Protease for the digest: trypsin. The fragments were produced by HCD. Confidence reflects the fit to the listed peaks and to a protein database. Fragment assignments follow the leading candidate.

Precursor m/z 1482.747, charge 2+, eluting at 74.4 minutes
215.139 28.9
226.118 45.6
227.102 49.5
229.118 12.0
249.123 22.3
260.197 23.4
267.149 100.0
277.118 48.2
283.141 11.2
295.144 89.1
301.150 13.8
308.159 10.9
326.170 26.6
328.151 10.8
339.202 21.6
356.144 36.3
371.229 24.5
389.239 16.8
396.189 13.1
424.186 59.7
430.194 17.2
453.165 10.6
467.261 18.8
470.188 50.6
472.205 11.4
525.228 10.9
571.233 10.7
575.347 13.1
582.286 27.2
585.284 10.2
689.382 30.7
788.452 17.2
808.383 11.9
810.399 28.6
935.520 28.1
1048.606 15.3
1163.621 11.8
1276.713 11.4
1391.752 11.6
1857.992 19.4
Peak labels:
260.20	y2+ +IK
389.24	y3+ +E
689.38	y6+ +NSV
788.45	y7+ +V
935.52	y8+ +F
1048.61	y9+ +I
1163.62	y10+ +D
1276.71	y11+ +L
1391.75	y12+ +D
1857.99	y16+
295.14	b2+ +FF
424.19	b3+ +E
371.23	y3-H2O+
267.15	a2+
396.19	a3+
215.14	int(IT)
226.12	int(PQ)
227.10	int(PE)
229.12	int(DL)
249.12	int(FE-CO)
277.12	int(FE)
283.14	int(VNS-H2O)
301.15	int(VNS)
328.15	int(TPE)
339.20	int(PQL)
356.14	int(PEE)
430.19	int(NSVE)
467.26	int(PQLQ)
470.19	int(PEEN)
472.21	int(QDLD)
582.29	int(PQLQD)
Assignment: FFEITPEENPQLQDLDIFVNSVEIK
Confidence: very strong, 99%
Alternatives: none
Mods: none; Cleavages seen: 12 of 24; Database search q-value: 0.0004; Neutral mass: 2963.479 Da; Order not fixed by the main ion series: I4-N9, P10-Q13, N20-V22, I24-K25